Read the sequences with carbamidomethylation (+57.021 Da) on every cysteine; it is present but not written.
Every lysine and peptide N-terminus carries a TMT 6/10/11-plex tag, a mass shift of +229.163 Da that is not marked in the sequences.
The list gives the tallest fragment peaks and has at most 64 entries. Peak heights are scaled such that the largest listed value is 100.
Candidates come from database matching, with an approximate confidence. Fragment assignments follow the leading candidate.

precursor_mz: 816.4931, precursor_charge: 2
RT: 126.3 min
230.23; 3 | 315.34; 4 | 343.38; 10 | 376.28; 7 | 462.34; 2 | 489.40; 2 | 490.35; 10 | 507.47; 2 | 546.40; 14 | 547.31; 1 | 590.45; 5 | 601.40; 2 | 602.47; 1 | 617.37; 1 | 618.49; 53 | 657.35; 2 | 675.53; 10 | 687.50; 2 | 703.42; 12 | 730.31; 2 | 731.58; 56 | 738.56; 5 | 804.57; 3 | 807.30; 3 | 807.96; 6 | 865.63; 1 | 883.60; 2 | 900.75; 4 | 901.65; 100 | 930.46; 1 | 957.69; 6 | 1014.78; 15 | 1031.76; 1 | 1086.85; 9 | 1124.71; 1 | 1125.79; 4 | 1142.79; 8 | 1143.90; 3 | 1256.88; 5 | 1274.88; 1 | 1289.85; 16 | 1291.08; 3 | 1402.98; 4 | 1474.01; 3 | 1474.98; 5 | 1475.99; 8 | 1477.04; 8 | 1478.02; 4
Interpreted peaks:
315.34: a1
343.38: b1
376.28: y1
489.40: y2
490.35: b2
546.40: y3
547.31: y3 iso1
590.45: a3
601.40: b3-17
618.49: b3
675.53: y4
731.58: b4
804.57: y5
883.60: y6-18
901.65: y6
957.69: b6
1014.78: y7
1086.85: b7
1142.79: y8
1143.90: y8 iso1
1256.88: b9
1289.85: y9
Ranking: {"LFQIPEEGLK": "99%"}
Mods: only the fixed ones
Elemental formula: C71[13C]8H128N14[15N]2O20
Calculated mass: 1630.9700 Da
Explained intensity: 79%
Cleavages seen: 9 of 9
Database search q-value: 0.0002
Taxon: Paratrimastix pyriformis
Observed mass: 1630.972 Da
Residues the ladder does not order: none

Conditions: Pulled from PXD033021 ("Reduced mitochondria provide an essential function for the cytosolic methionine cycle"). The sample derives from Paratrimastix pyriformis. Experimental condition: material: cells; tmt channels: differential centrifugation subcellular fractions (LOPIT). The protease used was trypsin. Acquired on Orbitrap Fusion with CID. MS2 resolution: low (0.5 m/z tolerance).